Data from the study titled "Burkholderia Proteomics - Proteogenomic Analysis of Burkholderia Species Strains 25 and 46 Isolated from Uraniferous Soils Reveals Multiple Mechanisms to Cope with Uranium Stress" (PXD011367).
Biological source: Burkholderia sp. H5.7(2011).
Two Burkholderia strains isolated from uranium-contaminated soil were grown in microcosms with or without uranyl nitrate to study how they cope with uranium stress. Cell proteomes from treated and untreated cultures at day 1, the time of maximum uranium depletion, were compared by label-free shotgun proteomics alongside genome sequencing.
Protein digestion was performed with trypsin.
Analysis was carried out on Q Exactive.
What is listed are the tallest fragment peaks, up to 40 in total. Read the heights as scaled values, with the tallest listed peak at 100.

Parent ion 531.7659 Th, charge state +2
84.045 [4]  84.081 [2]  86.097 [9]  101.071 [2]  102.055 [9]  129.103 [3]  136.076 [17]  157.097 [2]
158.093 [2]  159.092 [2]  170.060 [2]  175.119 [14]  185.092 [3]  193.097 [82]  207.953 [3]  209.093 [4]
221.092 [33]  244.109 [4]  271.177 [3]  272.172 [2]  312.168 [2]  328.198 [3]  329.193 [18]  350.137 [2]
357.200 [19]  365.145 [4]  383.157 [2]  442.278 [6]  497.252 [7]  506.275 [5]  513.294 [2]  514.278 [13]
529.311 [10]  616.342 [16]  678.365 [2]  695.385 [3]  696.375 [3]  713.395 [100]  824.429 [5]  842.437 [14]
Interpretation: GYEPSSLGPR (confidence 0.99)
Modified residues: none; Molecular formula: C46H71N13O16; Precursor error: +2.9 ppm; Cleavages seen: 8 of 9; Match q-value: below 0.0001; Neutral mass: 1061.517 Da; Residues whose order the peaks leave open: G1-Y2
Interpreted peaks: immonium E-H2O (84.045) | immonium L/I (86.097) | immonium E (102.055) | immonium Y (136.076) | int PS-CO (157.097) | y1-NH3 (158.093) | y1 (175.119) | int PS (185.092) | a2 (193.097) | b2 (221.092) | y2 (272.172) | y3-NH3 (312.168) | y3 (329.193) | b3 (350.137) | y7^2+ (357.200) | y4 (442.278) | y5 (529.311) | y6 (616.342) | y7-H2O (695.385) | y7-NH3 (696.375) | y7 (713.395) | y8-H2O (824.429) | y8 (842.437)